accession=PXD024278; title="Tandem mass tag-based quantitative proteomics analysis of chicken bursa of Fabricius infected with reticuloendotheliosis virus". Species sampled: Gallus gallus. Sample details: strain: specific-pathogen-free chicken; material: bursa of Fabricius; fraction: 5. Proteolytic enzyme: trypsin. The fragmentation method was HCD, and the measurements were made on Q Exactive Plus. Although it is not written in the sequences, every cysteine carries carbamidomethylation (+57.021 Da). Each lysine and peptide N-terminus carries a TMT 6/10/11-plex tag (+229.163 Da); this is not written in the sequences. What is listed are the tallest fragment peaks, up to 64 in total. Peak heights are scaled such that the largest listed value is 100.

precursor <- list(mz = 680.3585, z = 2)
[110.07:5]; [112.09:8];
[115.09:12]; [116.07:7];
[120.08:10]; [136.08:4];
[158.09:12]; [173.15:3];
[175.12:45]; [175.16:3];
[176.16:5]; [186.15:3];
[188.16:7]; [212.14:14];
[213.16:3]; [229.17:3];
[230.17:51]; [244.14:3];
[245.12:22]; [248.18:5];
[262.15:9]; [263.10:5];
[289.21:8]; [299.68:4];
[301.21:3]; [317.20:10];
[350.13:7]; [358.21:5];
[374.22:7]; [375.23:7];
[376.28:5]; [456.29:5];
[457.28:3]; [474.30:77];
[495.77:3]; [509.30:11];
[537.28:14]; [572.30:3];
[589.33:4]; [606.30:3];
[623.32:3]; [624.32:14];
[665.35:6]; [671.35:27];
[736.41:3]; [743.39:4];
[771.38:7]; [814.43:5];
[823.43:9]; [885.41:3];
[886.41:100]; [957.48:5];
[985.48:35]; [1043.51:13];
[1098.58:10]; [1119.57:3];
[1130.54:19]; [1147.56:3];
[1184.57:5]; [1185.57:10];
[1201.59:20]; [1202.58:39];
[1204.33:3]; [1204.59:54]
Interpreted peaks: {"y(1) +R": 175.12, "y(2) +S": 262.15, "y(3) +I": 375.23, "y(4) +V": 474.30, "y(5) +D": 589.33, "y(7) +SF": 823.43, "y(9) +GY": 1043.51, "b(1) +S": 317.20, "b(2) +G": 374.22, "b(3) +Y": 537.28, "b(4) +S": 624.32, "b(5) +F": 771.38, "b(6) +D": 886.41, "b(7) +V": 985.48, "b(8) +I": 1098.58, "y(1)-NH3": 158.09, "y(2)-H2O": 244.14, "y(2)-NH3": 245.12, "y(3)-NH3": 358.21, "y(4)-H2O": 456.29, "y(4)-NH3": 457.28, "y(5)-NH3": 572.30, "b(4)-H2O": 606.30, "a(1)": 289.21, "a(3)": 509.30, "a(5)": 743.39, "a(7)": 957.48, "precursor-H2O²⁺": 671.35, "internal VI": 213.16, "internal FD": 263.10, "internal SFD": 350.13, "immonium R-NH3": 112.09, "immonium F": 120.08, "immonium Y": 136.08, "whole tag": 230.17}
Proposed peptide: SGYSFDVISR 99%
Modifications: only the fixed ones
Formula: C58[13C]4H95N14[15N]O19
Theoretical neutral mass: 1358.7033 Da
Precursor error: -0.6 ppm